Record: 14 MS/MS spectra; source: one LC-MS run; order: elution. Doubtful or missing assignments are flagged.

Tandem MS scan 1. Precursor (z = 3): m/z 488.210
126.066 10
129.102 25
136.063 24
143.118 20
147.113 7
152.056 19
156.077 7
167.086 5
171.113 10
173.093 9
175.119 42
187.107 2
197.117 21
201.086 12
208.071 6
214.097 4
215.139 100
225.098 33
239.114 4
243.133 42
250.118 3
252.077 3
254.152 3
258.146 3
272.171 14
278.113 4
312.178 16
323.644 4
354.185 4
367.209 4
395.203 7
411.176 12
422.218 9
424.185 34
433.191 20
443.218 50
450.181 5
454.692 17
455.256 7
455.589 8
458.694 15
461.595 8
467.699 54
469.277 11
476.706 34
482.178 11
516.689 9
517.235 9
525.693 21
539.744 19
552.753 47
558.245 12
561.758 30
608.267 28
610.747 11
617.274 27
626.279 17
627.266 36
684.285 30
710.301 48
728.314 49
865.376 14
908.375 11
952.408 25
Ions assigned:
| m/z | ion |
|---|---|
| 175.119 | y(1) |
| 312.178 | y(2) |
| 443.218 | y(3) |
| 558.245 | y(4) |
| 482.178 | y(7)++ |
| 525.693 | y(8)++ |
| 610.747 | y(10)++ |
| 243.133 | b(2) |
| 627.266 | y(5)-H3PO4 |
| 728.314 | y(6)-H3PO4 |
| 865.376 | y(7)-H3PO4 |
| 433.191 | y(7)-H3PO4++ |
| 952.408 | y(8)-H3PO4 |
| 476.706 | y(8)-H3PO4++ |
| 516.689 | y(8)-H2O++ |
| 561.758 | y(10)-H3PO4++ |
| 626.279 | y(11)-H3PO4++ |
| 215.139 | a(2) |
| 143.118 | internal AV-CO |
| 171.113 | internal AV |
| 173.093 | internal EA-CO |
| 187.107 | internal VS |
| 201.086 | internal EA |
| 225.098 | internal SH |
| 239.114 | internal HT |
| 258.146 | internal AVS |
| 395.203 | internal AVSH |
Suggested sequence: LEAVSHTS[Phospho]DMHR [95%]
Mods: phosphorylation on S8
Elemental formula: C56H92N19O23PS
Share of listed intensity explained: 53%

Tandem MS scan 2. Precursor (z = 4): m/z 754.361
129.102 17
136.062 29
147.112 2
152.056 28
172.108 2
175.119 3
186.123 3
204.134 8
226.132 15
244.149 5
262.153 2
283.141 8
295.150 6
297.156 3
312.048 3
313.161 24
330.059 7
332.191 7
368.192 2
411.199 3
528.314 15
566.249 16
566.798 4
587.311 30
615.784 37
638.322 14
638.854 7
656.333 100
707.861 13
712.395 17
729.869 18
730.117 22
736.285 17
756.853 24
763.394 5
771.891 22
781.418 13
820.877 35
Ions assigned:
| m/z | ion |
|---|---|
| 147.112 | y(1) |
| 204.134 | y(2) |
| 332.191 | y(3) |
| 528.314 | y(5) |
| 712.395 | y(7) |
| 566.249 | b(10)++ |
| 615.784 | b(11)++ |
| 756.853 | b(14)++ |
| 820.877 | b(15)++ |
| 129.102 | y(1)-H2O |
| 186.123 | y(2)-H2O |
| 781.418 | y(8)-H3PO4 |
| 638.854 | y(13)-H3PO4++ |
| 226.132 | b(2)-H2O |
| 313.161 | b(3)-H3PO4 |
| 566.798 | b(11)-H3PO4++ |
| 707.861 | b(14)-H3PO4++ |
| 771.891 | b(15)-H3PO4++ |
| 729.869 | precursor-H3PO4++++ |
| 283.141 | internal PGQ |
| 297.156 | internal PQA |
| 368.192 | internal PQAA |
| 411.199 | internal PGQQ |
| 730.117 | precursor-H3PO4++++ 13C |
Suggested sequence: RSS[Phospho]PSARPPDVPGQQPQAAKS[Phospho]PSPVQGK [60%]; alternatively RS[Phospho]SPSARPPDVPGQQPQAAKS[Phospho]PSPVQGK [20%]
Positional isomers that this scan does not fully resolve.

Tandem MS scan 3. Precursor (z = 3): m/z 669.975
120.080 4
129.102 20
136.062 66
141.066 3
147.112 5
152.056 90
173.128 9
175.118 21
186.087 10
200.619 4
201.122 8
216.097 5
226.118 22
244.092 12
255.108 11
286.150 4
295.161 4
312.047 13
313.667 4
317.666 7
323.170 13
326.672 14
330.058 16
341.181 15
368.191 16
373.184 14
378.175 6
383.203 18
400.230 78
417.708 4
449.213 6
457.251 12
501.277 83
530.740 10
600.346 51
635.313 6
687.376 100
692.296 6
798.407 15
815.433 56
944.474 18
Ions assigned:
| m/z | ion |
|---|---|
| 175.118 | y(1) |
| 400.230 | y(3) |
| 200.619 | y(3)++ |
| 501.277 | y(4) |
| 600.346 | y(5) |
| 687.376 | y(6) |
| 815.433 | y(7) |
| 944.474 | y(8) |
| 186.087 | b(2) |
| 286.150 | y(2)-NH3 |
| 383.203 | y(3)-NH3 |
| 798.407 | y(7)-NH3 |
| 255.108 | b(3)-H2O |
| 368.191 | b(4)-H2O |
| 173.128 | internal SI-CO |
| 201.122 | internal SI |
| 216.097 | internal QS |
| 226.118 | internal PQ |
| 244.092 | internal NE |
Suggested sequence: QGSITS[Phospho]PQANEQSVTPQR [60%]; alternatively QGS[Phospho]ITSPQANEQSVTPQR [20%]; alternatively QGSIT[Phospho]SPQANEQSVTPQR [5%]
Positional isomers that this scan does not fully resolve.

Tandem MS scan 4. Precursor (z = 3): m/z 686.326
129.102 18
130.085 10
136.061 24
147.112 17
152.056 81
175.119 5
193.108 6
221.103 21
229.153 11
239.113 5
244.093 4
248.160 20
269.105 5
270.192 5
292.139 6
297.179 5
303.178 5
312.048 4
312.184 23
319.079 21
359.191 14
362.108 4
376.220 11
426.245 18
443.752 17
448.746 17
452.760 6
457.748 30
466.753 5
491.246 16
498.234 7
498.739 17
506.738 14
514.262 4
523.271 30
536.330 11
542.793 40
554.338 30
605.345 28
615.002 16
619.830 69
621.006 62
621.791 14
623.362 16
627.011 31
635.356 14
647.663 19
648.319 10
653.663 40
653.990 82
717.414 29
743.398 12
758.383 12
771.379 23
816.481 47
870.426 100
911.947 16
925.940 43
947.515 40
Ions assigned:
| m/z | ion |
|---|---|
| 147.112 | y(1) |
| 248.160 | y(2) |
| 376.220 | y(3) |
| 491.246 | y(4) |
| 717.414 | y(6) |
| 816.481 | y(7) |
| 947.515 | y(8) |
| 542.793 | y(9)++ |
| 619.830 | y(11)++ |
| 270.192 | b(2) |
| 129.102 | y(1)-H2O |
| 130.085 | y(1)-NH3 |
| 359.191 | y(3)-NH3 |
| 426.245 | b(4)-H3PO4 |
| 554.338 | b(5)-H3PO4 |
| 506.738 | b(9)-H3PO4++ |
| 621.791 | b(11)-H3PO4++ |
| 653.663 | precursor-H3PO4+++ |
| 292.139 | internal PGH |
Suggested sequence: RISS[Phospho]KS[Phospho]PGHMVILDQTK [60%]; alternatively RIS[Phospho]SKS[Phospho]PGHMVILDQTK [40%]
Positional isomers that this scan does not fully resolve.

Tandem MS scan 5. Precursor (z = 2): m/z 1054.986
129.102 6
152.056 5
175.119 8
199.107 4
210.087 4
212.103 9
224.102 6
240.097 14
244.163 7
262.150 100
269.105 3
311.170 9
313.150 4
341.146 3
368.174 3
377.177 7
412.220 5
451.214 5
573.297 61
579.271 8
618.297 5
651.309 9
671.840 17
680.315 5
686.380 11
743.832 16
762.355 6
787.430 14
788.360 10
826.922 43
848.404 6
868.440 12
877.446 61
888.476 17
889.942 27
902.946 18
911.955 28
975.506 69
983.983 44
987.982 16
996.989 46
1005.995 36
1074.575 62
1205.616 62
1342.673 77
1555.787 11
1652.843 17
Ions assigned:
| m/z | ion |
|---|---|
| 175.119 | y(1) |
| 262.150 | y(2) |
| 377.177 | y(3) |
| 573.297 | y(5) |
| 686.380 | y(6) |
| 787.430 | y(7) |
| 888.476 | y(8) |
| 975.506 | y(9) |
| 1074.575 | y(10) |
| 1205.616 | y(11) |
| 1342.673 | y(12) |
| 671.840 | y(12)++ |
| 1555.787 | y(14) |
| 1652.843 | y(15) |
| 826.922 | y(15)++ |
| 877.446 | y(16)++ |
| 868.440 | y(16)-H2O++ |
| 911.955 | y(17)-H3PO4++ |
| 1005.995 | precursor-H3PO4++ |
| 199.107 | internal TP |
| 212.103 | internal PN |
| 269.105 | internal HM |
| 311.170 | internal PNV |
| 313.150 | internal TPN |
| 368.174 | internal VHM |
| 412.220 | internal TPNV |
| 579.271 | internal PNVHM |
Suggested sequence: STS[Phospho]TPNVHMVSTTLPVDSR [50%]; alternatively STST[Phospho]PNVHMVSTTLPVDSR [35%]; alternatively S[Phospho]TSTPNVHMVSTTLPVDSR [15%]
Positional isomers that this scan does not fully resolve.

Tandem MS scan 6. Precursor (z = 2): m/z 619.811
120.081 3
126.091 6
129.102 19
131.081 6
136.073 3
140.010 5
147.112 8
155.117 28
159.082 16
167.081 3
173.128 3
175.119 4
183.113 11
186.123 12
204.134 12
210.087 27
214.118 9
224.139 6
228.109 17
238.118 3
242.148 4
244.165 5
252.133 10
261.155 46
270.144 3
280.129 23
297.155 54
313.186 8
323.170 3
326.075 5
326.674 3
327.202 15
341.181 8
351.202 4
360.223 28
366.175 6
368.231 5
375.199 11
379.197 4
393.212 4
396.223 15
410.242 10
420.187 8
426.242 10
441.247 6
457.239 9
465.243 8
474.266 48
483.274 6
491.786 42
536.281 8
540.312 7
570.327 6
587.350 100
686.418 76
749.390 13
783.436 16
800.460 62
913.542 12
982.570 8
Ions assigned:
| m/z | ion |
|---|---|
| 147.112 | y(1) |
| 204.134 | y(2) |
| 261.155 | y(3) |
| 360.223 | y(4) |
| 474.266 | y(5) |
| 587.350 | y(6) |
| 686.418 | y(7) |
| 800.460 | y(8) |
| 913.542 | y(9) |
| 326.075 | b(3) |
| 129.102 | y(1)-H2O |
| 186.123 | y(2)-H2O |
| 457.239 | y(5)-NH3 |
| 570.327 | y(6)-NH3 |
| 783.436 | y(8)-NH3 |
| 982.570 | y(10)-H3PO4 |
| 491.786 | y(10)-H3PO4++ |
| 341.181 | b(4)-H3PO4 |
| 131.081 | a(2) |
| 214.118 | internal NV |
| 327.202 | internal LNV |
| 441.247 | internal NVLN |
Suggested sequence: ASS[Phospho]LNVLNVGGK [85%]; alternatively AS[Phospho]SLNVLNVGGK [15%]
Positional isomers that this scan does not fully resolve.
Mods: phosphorylation on S3
Elemental formula: C49H88N15O20P
Share of listed intensity explained: 60%

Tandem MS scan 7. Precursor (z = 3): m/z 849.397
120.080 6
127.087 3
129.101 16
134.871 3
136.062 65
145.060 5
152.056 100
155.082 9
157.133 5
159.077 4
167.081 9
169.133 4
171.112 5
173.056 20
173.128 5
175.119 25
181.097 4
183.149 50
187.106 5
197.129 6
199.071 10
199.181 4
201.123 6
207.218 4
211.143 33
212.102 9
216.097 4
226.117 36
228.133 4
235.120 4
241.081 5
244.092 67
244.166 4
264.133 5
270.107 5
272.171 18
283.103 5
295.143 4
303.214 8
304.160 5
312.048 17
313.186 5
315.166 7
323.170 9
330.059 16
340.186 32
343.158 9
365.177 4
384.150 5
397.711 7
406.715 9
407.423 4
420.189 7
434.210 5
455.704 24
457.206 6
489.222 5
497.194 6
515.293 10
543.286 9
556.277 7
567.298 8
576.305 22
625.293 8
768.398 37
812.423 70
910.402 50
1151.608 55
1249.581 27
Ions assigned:
| m/z | ion |
|---|---|
| 175.119 | y(1) |
| 304.160 | y(2) |
| 910.402 | y(7) |
| 455.704 | y(7)++ |
| 1249.581 | y(10) |
| 625.293 | y(10)++ |
| 173.056 | b(2) |
| 244.092 | b(3) |
| 343.158 | b(4) |
| 457.206 | b(5) |
| 812.423 | y(7)-H3PO4 |
| 406.715 | y(7)-H3PO4++ |
| 1151.608 | y(10)-H3PO4 |
| 576.305 | y(10)-H3PO4++ |
| 497.194 | b(6)-NH3 |
| 145.060 | a(2) |
| 216.097 | a(3) |
| 315.166 | a(4) |
| 228.133 | internal GAV |
| 340.186 | internal PIE |
Suggested sequence: DGAVNGPSVVGDQTPIEPQTS[Phospho]IER [60%]; alternatively DGAVNGPSVVGDQTPIEPQT[Phospho]SIER [30%]
Positional isomers that this scan does not fully resolve.

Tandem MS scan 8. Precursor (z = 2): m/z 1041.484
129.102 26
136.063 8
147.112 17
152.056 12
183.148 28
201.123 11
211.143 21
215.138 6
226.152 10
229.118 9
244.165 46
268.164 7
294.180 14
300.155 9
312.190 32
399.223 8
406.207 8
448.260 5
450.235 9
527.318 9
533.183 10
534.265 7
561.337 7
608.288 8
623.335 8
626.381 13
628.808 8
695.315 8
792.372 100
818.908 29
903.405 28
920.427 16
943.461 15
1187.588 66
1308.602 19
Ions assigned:
| m/z | ion |
|---|---|
| 147.112 | y(1) |
| 448.260 | y(4) |
| 608.288 | y(5) |
| 695.315 | y(6) |
| 792.372 | y(7) |
| 920.427 | y(8) |
| 1187.588 | y(11) |
| 229.118 | b(2) |
| 129.102 | y(1)-H2O |
| 903.405 | y(8)-NH3 |
| 628.808 | y(12)-H3PO4++ |
| 623.335 | b(6)-H2O |
| 201.123 | a(2) |
| 183.148 | internal PL-CO |
| 211.143 | internal PL |
| 215.138 | internal LT |
| 268.164 | internal PGI |
| 294.180 | internal TPL-H2O |
| 312.190 | internal TPL |
| 399.223 | internal PLTS |
| 533.183 | internal PSC[Carbamidomethyl]GM |
Suggested sequence: EVTPLTSS[Phospho]PGIQPSC[Carbamidomethyl]GMIK [85%]; alternatively EVT[Phospho]PLTSSPGIQPSC[Carbamidomethyl]GMIK [5%]
Positional isomers that this scan does not fully resolve.
Mods: phosphorylation on S8 and carbamidomethylation on C15
Elemental formula: C85H145N22O32PS2
Share of listed intensity explained: 68%

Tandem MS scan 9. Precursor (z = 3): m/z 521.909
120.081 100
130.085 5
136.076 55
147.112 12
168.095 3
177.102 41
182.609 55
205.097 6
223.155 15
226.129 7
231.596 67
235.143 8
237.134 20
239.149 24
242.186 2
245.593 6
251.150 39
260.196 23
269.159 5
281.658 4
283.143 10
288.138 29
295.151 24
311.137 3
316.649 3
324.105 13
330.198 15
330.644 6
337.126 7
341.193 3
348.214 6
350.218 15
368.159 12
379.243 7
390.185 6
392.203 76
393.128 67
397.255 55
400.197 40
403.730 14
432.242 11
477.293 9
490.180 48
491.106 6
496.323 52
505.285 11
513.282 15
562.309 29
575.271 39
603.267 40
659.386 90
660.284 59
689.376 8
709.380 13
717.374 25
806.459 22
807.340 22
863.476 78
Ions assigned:
| m/z | ion |
|---|---|
| 147.112 | y(1) |
| 260.196 | y(2) |
| 397.255 | y(3) |
| 496.323 | y(4) |
| 659.386 | y(5) |
| 330.198 | y(5)++ |
| 806.459 | y(6) |
| 403.730 | y(6)++ |
| 863.476 | y(7) |
| 432.242 | y(7)++ |
| 324.105 | b(2) |
| 491.106 | b(3) |
| 130.085 | y(1)-NH3 |
| 242.186 | y(2)-H2O |
| 379.243 | y(3)-H2O |
| 226.129 | b(2)-H3PO4 |
| 393.128 | b(3)-H3PO4 |
| 490.180 | b(4)-H3PO4 |
| 245.593 | b(4)-H3PO4++ |
| 603.267 | b(5)-H3PO4 |
| 660.284 | b(6)-H3PO4 |
| 330.644 | b(6)-H3PO4++ |
| 177.102 | internal GF-CO |
| 205.097 | internal GF |
| 223.155 | internal HL-CO |
| 237.134 | internal VH |
| 251.150 | internal HL |
| 283.143 | internal FY-CO |
| 311.137 | internal FY |
| 350.218 | internal VHL |
| 368.159 | internal GFY |
| 400.197 | internal YVH |
| 513.282 | internal YVHL |
| 120.081 | Imm-F |
| 136.076 | Imm-Y |
Suggested sequence: S[Phospho]RS[Phospho]PLGFYVHLK [99%]
Mods: phosphorylation on S1 and phosphorylation on S3
Elemental formula: C66H104N18O22P2
Share of listed intensity explained: 68%
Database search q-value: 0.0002

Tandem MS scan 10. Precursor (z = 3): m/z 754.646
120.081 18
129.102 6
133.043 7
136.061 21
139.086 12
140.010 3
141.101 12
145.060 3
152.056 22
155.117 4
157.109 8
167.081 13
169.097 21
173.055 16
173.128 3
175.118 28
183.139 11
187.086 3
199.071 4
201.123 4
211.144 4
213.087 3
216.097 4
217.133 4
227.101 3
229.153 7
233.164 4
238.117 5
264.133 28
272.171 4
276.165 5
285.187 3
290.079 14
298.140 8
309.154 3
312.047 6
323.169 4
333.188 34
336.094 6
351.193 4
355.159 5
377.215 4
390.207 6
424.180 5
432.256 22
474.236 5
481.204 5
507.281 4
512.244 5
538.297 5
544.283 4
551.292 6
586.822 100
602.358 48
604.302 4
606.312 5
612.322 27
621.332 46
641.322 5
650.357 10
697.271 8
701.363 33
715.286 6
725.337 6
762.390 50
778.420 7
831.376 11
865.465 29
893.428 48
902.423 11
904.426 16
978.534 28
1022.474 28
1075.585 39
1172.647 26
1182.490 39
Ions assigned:
| m/z | ion |
|---|---|
| 175.118 | y(1) |
| 276.165 | y(2) |
| 333.188 | y(3) |
| 432.256 | y(4) |
| 602.358 | y(6) |
| 762.390 | y(7) |
| 893.428 | y(8) |
| 1022.474 | y(9) |
| 1182.490 | y(10) |
| 725.337 | y(13)++ |
| 201.123 | b(2) |
| 157.109 | y(1)-H2O |
| 298.140 | b(3)-H2O |
| 355.159 | b(4)-H2O |
| 715.286 | b(8)-H3PO4 |
| 173.128 | a(2) |
| 133.043 | Imm-C(cam) |
Suggested sequence: SLDGSGS[Phospho]EPAVC[Carbamidomethyl]EMC[Carbamidomethyl]GIVGTR [45%]; alternatively S[Phospho]LDGSGSEPAVC[Carbamidomethyl]EMC[Carbamidomethyl]GIVGTR [30%]; alternatively SLDGS[Phospho]GSEPAVC[Carbamidomethyl]EMC[Carbamidomethyl]GIVGTR [25%]
Positional isomers that this scan does not fully resolve.

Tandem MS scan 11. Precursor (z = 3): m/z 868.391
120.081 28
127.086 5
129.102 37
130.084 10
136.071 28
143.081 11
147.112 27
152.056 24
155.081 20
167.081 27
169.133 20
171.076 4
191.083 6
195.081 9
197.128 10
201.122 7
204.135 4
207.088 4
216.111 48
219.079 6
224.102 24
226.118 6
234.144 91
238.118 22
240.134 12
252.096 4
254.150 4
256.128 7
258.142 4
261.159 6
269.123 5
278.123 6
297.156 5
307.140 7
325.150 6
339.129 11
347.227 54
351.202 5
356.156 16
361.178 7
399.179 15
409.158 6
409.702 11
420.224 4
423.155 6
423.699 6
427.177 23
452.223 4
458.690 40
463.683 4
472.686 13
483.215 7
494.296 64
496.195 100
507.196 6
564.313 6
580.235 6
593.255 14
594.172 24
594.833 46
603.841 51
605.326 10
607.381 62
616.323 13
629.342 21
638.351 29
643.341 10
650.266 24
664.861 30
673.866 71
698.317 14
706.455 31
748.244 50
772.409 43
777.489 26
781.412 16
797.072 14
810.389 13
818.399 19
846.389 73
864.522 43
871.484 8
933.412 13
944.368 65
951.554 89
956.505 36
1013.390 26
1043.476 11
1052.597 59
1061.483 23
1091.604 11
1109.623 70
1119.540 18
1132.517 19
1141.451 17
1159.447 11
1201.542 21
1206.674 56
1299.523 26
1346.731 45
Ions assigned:
| m/z | ion |
|---|---|
| 147.112 | y(1) |
| 234.144 | y(2) |
| 347.227 | y(3) |
| 494.296 | y(4) |
| 607.381 | y(5) |
| 706.455 | y(6) |
| 777.489 | y(7) |
| 864.522 | y(8) |
| 951.554 | y(9) |
| 1052.597 | y(10) |
| 1109.623 | y(11) |
| 1206.674 | y(12) |
| 603.841 | y(12)++ |
| 219.079 | b(2) |
| 427.177 | b(4) |
| 594.172 | b(5) |
| 748.244 | b(7) |
| 423.155 | b(8)++ |
| 944.368 | b(9) |
| 472.686 | b(9)++ |
| 1159.447 | b(11) |
| 580.235 | b(11)++ |
| 129.102 | y(1)-H2O |
| 130.084 | y(1)-NH3 |
| 1091.604 | y(11)-H2O |
| 594.833 | y(12)-H2O++ |
| 638.351 | y(13)-H3PO4++ |
| 1346.731 | y(14)-H3PO4 |
| 673.866 | y(14)-H3PO4++ |
| 781.412 | y(16)-H3PO4++ |
| 956.505 | y(20)-H3PO4++ |
| 409.158 | b(4)-H2O |
| 496.195 | b(5)-H3PO4 |
| 593.255 | b(6)-H3PO4 |
| 650.266 | b(7)-H3PO4 |
| 846.389 | b(9)-H3PO4 |
| 423.699 | b(9)-H3PO4++ |
| 463.683 | b(9)-H2O++ |
| 933.412 | b(10)-H3PO4 |
| 1013.390 | b(10)-H2O |
| 507.196 | b(10)-H2O++ |
| 1061.483 | b(11)-H3PO4 |
| 1141.451 | b(11)-H2O |
| 1132.517 | b(12)-H3PO4 |
| 1299.523 | b(13)-H3PO4 |
| 191.083 | a(2) |
| 399.179 | a(4) |
| 127.086 | internal PG-CO |
| 155.081 | internal PG |
| 169.133 | internal PV-CO |
| 197.128 | internal PV |
| 201.122 | internal LS |
| 238.118 | internal PGT-H2O |
| 254.150 | internal GPV |
| 256.128 | internal PGT |
| 261.159 | internal LF |
| 351.202 | internal PGPV |
| 120.081 | Imm-F |
Suggested sequence: SMAHS[Phospho]PGPVSQAS[Phospho]PGTSSAVLFLSK [99%]
Mods: phosphorylation on S5 and phosphorylation on S13
Elemental formula: C106H173N29O41P2S
Share of listed intensity explained: 75%
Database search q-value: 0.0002

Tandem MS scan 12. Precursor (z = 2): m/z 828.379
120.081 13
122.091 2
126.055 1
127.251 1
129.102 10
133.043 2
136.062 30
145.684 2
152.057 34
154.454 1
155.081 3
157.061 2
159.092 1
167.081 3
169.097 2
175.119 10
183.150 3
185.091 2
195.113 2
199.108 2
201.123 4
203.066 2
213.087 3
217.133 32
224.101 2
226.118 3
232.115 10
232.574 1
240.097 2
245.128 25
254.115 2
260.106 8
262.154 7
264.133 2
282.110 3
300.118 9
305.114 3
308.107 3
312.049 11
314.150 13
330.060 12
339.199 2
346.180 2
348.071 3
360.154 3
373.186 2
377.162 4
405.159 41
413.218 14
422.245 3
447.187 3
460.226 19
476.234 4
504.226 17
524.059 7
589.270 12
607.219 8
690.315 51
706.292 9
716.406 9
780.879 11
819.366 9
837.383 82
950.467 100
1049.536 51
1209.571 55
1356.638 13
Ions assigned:
| m/z | ion |
|---|---|
| 175.119 | y(1) |
| 346.180 | y(3) |
| 460.226 | y(4) |
| 589.270 | y(5) |
| 690.315 | y(6) |
| 837.383 | y(7) |
| 950.467 | y(8) |
| 1049.536 | y(9) |
| 1209.571 | y(10) |
| 1356.638 | y(11) |
| 203.066 | b(2) |
| 300.118 | b(3) |
| 447.187 | b(4) |
| 607.219 | b(5) |
| 706.292 | b(6) |
| 819.366 | b(7) |
| 282.110 | b(3)-H2O |
| 185.091 | internal DP-CO |
| 213.087 | internal DP |
| 217.133 | internal PF-CO |
| 245.128 | internal PF |
| 260.106 | internal C[Carbamidomethyl]V |
| 308.107 | internal FC[Carbamidomethyl] |
| 360.154 | internal DPF |
| 405.159 | internal PFC[Carbamidomethyl] |
| 504.226 | internal PFC[Carbamidomethyl]V |
| 120.081 | Imm-F |
| 133.043 | Imm-C(cam) |
Suggested sequence: SDPFC[Carbamidomethyl]VLFTENNGR [99%]
Mods: carbamidomethylation on C5
Elemental formula: C71H106N20O24S
Share of listed intensity explained: 72%
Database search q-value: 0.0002

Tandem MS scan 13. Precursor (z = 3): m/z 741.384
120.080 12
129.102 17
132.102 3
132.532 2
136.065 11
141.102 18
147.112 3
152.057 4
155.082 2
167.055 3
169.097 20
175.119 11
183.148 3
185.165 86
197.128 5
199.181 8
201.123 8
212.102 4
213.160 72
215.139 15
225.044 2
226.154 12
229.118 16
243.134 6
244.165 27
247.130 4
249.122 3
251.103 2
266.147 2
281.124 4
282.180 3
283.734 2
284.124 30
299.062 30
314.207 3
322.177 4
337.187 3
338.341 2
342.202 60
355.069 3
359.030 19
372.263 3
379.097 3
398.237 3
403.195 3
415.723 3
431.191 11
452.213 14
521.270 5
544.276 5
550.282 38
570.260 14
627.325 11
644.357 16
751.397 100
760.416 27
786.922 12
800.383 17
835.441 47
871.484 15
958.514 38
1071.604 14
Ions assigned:
| m/z | ion |
|---|---|
| 147.112 | y(1) |
| 244.165 | y(2) |
| 372.263 | y(3) |
| 800.383 | y(14)++ |
| 213.160 | b(2) |
| 342.202 | b(3) |
| 129.102 | y(1)-H2O |
| 226.154 | y(2)-H2O |
| 871.484 | y(8)-H3PO4 |
| 958.514 | y(9)-H3PO4 |
| 1071.604 | y(10)-H3PO4 |
| 751.397 | y(14)-H3PO4++ |
| 786.922 | y(15)-H3PO4++ |
| 835.441 | y(16)-H3PO4++ |
| 185.165 | a(2) |
| 314.207 | a(3) |
| 141.102 | internal PA-CO |
| 169.097 | internal PA |
| 201.123 | internal LS |
| 215.139 | internal EL-CO |
| 229.118 | internal VE |
| 243.134 | internal EL |
| 266.147 | internal PAP |
| 282.180 | internal LPA |
| 284.124 | internal PAD |
| 337.187 | internal PAPA |
| 431.191 | internal PADF |
| 452.213 | internal PAPAD |
| 544.276 | internal PADFL |
| 120.080 | Imm-F |
Suggested sequence: IVELPAPADFLSLS[Phospho]SETKPK [55%]; alternatively IVELPAPADFLSLSS[Phospho]ETKPK [40%]
Positional isomers that this scan does not fully resolve.

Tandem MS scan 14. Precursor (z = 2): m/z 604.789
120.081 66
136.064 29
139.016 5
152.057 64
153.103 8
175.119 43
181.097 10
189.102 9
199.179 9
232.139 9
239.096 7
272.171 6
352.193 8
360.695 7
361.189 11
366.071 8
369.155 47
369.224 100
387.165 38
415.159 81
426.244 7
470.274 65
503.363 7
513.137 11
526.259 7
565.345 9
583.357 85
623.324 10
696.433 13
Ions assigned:
| m/z | ion |
|---|---|
| 175.119 | y(1) |
| 272.171 | y(2) |
| 369.224 | y(3) |
| 470.274 | y(4) |
| 583.357 | y(5) |
| 696.433 | y(6) |
| 366.071 | b(3) |
| 513.137 | b(4) |
| 352.193 | y(3)-NH3 |
| 565.345 | y(5)-H2O |
| 415.159 | b(4)-H3PO4 |
| 120.081 | Imm-F |
Suggested sequence: [Gln->pyro-Glu]-QSS[Phospho]FILTPPR [75%]; alternatively [Gln->pyro-Glu]-QS[Phospho]SFILTPPR [25%]
Positional isomers that this scan does not fully resolve.

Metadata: The biological material was derived from Homo sapiens. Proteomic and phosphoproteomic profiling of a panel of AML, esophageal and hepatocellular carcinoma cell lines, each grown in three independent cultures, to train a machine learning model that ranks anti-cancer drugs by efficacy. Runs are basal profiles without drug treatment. The sample: material: cancer cell line. Cleavage enzyme: trypsin. Run on Q Exactive Plus.